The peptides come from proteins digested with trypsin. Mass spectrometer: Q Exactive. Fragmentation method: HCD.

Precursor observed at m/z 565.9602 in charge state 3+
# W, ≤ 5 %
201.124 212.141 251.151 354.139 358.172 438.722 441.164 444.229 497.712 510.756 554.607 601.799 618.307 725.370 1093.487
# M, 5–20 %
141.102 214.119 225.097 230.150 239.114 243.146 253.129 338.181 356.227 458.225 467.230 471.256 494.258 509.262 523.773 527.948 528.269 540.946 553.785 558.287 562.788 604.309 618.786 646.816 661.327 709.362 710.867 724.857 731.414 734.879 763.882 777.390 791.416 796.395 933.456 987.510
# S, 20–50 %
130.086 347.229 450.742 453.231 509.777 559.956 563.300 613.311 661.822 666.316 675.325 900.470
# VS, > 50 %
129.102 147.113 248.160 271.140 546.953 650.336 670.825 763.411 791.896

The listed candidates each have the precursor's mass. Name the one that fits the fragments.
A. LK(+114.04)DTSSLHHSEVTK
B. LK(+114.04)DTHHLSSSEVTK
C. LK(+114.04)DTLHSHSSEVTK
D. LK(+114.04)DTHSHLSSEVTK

The answer is D. Counting the matched b and y ions gives 12 for A, 17 for B, 14 for C and 23 for D.

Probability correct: 99%
Peak labels: y1 (147.113), y2 (248.160), y3 (347.229), y5 (563.300), y6 (650.336), y7 (763.411), y8 (900.470), y8++ (450.742), y9 (987.510), y9++ (494.258), y10++ (562.788), y11++ (613.311), y12++ (670.825), y13++ (791.896), y13+++ (528.269), b2 (356.227), b3 (471.256), b5 (709.362), b6 (796.395), b7 (933.456), b7++ (467.230), b8++ (523.773), b11++ (675.325), b12++ (724.857), y1-H2O (129.102), y1-NH3 (130.086), y2-H2O (230.150), y10-H2O++ (553.785), y11-H2O++ (604.309), y12-H2O++ (661.822), b7-H2O++ (458.225), b9-H2O++ (558.287), b10-H2O++ (601.799), b11-H2O++ (666.316), p-H2O+++ (559.956), internal LS (201.124), internal HS (225.097), internal TH (239.114), internal HL (251.151), internal SHL (338.181), internal DTH (354.139), internal K(+114.04)D (358.172)